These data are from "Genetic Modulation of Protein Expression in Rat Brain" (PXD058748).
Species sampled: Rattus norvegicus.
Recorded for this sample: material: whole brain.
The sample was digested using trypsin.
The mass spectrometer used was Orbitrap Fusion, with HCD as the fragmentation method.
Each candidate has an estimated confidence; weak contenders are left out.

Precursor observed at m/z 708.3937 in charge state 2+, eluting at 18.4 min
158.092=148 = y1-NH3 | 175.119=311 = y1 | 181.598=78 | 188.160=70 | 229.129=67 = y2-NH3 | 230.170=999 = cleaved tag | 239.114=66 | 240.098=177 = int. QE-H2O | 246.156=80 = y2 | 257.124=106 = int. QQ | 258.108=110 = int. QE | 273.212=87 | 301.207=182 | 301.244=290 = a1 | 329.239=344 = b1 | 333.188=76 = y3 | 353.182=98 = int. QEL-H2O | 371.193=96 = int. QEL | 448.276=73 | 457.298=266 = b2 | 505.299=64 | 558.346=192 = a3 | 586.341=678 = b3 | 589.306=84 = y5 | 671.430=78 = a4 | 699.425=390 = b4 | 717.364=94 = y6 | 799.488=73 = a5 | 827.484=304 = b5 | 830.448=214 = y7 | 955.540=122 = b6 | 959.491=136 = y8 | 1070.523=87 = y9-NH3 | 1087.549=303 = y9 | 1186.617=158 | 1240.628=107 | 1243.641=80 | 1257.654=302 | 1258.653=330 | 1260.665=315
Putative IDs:
- [TMT6plex]-VQELQQQSAR 99%
PTMs: a TMT 6/10/11-plex tag on the N-terminus
Calculated mass: 1414.7731 Da
Precursor mass error: -0.2 ppm
Matched intensity: 76%
Bond coverage: 9 of 9
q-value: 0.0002
Source protein: Myosin heavy chain 14 (Myh14, A0A8I6A9A3)
Location: 926-935
Order taken from the database: none